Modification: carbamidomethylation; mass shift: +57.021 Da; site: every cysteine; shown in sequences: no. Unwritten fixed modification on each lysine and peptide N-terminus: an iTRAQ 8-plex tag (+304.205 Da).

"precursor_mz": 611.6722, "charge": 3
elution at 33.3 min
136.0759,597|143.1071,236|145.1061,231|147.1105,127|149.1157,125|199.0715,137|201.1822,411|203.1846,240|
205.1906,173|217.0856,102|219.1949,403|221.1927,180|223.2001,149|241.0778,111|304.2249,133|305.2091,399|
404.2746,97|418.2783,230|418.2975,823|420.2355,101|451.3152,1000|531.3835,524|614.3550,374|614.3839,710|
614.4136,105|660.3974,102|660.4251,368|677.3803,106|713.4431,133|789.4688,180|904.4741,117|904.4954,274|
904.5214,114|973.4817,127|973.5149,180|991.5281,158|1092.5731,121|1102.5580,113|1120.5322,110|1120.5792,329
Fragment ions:
mz,ion
136.0759,immonium Y
418.2975,b1+
451.3152,y1+
531.3835,b2+
614.3839,y2+
660.4251,b3+
789.4688,b4+
904.4954,b5+
973.5149,b6-H2O+
991.5281,b6+
1092.5731,a7+
1102.5580,b7-H2O+
1120.5792,b7+
Best match: LLEEDSEVYK
Assignment confidence: 0.99
PTMs: only the fixed ones; Chemical formula: C68[13C]14H133N17[15N]2O27; Calculated mass: 1832.0029 Da; Mass error: -4.4 ppm; Share of listed intensity explained: 52%; Cleavages seen: 9 of 9; Neutral mass: 1831.995 Da; Order taken from the database: none

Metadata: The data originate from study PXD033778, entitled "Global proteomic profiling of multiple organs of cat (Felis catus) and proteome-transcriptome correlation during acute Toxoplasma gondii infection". This sample is of Felis catus origin. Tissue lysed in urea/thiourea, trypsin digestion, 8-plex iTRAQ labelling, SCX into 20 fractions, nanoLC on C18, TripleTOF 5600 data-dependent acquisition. The sample: time: 7 days post-infection. The sample was digested using trypsin. Measured on TripleTOF 5600.